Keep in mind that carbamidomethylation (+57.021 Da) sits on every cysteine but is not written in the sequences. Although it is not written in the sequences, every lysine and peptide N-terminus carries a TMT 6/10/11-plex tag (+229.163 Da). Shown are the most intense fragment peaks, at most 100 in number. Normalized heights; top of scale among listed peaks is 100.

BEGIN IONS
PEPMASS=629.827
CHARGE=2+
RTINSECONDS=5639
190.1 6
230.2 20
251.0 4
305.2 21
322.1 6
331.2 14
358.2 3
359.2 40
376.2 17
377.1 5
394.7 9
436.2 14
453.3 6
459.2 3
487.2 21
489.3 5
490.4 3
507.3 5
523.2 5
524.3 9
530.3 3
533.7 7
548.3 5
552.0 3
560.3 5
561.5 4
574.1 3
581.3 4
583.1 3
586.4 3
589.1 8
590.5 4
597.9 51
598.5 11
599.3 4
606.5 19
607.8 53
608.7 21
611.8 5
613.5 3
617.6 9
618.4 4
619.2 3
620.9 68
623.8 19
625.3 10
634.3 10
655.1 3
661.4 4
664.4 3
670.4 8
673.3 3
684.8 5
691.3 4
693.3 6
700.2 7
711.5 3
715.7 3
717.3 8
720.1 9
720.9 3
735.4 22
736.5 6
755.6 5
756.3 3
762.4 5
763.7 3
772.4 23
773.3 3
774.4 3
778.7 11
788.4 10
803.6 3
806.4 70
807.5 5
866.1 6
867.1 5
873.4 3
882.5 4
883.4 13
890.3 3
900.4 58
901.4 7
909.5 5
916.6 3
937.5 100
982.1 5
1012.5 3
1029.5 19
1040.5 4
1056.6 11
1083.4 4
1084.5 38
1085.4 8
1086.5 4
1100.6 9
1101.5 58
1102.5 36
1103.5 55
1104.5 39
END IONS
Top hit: EQFTAMFR (very strong, 99%)
Mods: only the fixed ones; Formula: C54[13C]4H88N13[15N]O15S; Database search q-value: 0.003; Residues whose order the peaks leave open: none
Peak labels:
* 305.2 = y2-NH3
* 322.1 = y2
* 331.2 = a1
* 359.2 = b1
* 436.2 = y3-NH3
* 453.3 = y3
* 459.2 = a2
* 487.2 = b2
* 507.3 = y4-NH3
* 524.3 = y4
* 620.9 = precursor-H2O(2+)
* 625.3 = y5
* 634.3 = b3
* 717.3 = b4-H2O
* 735.4 = b4
* 736.5 = b4 13C
* 772.4 = y6
* 773.3 = y6 13C
* 788.4 = b5-H2O
* 806.4 = b5
* 807.5 = b5 13C
* 882.5 = y7-H2O
* 883.4 = y7-NH3
* 900.4 = y7
* 901.4 = y7 13C
* 937.5 = b6
* 1084.5 = b7
* 1085.4 = b7 13C

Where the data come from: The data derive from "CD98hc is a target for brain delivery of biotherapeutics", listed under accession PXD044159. This sample is of Homo sapiens origin. Digestion of the proteins employed trypsin. Spectra were recorded on Orbitrap Fusion using CID fragmentation. Fragment masses are of low resolution, good to about 0.5 m/z.